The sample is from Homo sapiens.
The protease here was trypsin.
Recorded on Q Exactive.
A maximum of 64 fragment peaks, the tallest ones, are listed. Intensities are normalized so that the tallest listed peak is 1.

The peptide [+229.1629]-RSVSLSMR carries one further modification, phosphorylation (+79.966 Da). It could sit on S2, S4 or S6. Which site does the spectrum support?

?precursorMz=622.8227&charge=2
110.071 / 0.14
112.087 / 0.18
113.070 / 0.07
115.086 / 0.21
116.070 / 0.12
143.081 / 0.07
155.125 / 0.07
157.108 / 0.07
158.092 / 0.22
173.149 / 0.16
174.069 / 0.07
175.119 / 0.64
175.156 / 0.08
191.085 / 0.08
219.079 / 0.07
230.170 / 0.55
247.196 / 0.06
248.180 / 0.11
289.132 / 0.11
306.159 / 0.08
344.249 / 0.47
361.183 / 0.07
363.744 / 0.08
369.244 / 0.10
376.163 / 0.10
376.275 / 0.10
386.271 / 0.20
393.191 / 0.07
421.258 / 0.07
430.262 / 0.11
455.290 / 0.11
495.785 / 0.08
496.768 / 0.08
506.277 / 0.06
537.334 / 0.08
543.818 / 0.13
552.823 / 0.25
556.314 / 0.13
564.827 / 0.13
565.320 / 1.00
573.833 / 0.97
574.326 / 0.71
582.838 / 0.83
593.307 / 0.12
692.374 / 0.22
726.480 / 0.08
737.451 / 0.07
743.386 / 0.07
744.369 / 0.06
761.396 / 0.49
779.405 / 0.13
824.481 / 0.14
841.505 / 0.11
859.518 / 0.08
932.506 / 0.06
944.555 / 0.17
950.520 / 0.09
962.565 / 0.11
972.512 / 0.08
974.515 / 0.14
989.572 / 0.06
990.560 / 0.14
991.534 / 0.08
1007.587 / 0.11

S2 fits y(5) at 593.307 and y(6) at 692.374; the alternative, S4, fails to. The site that agrees with y(3) at 393.191, y(5) at 593.307 and y(6) at 692.374 is S2 and not S6. The modification is placed on S2, which gives [+229.1629]-RS[+79.9663]VSLSMR.

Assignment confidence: confident, 99%
Peak assignments: R-NH3 immonium at 112.09; y(1)-H2O at 157.11; y(1)-NH3 at 158.09; y(1) at 175.12; tag ion at 230.17; y(2)-NH3 at 289.13; y(2) at 306.16; b(4)-H2O(2+) at 361.18; y(3)-NH3 at 376.16; b(1) at 386.27; y(3) at 393.19; b(6)-H3PO4(2+) at 421.26; b(2)-H3PO4 at 455.29; y(4) at 506.28; precursor-H3PO4(2+) at 573.83; y(5) at 593.31; y(6) at 692.37; y(7)-H3PO4 at 761.40; b(6)-H3PO4 at 841.51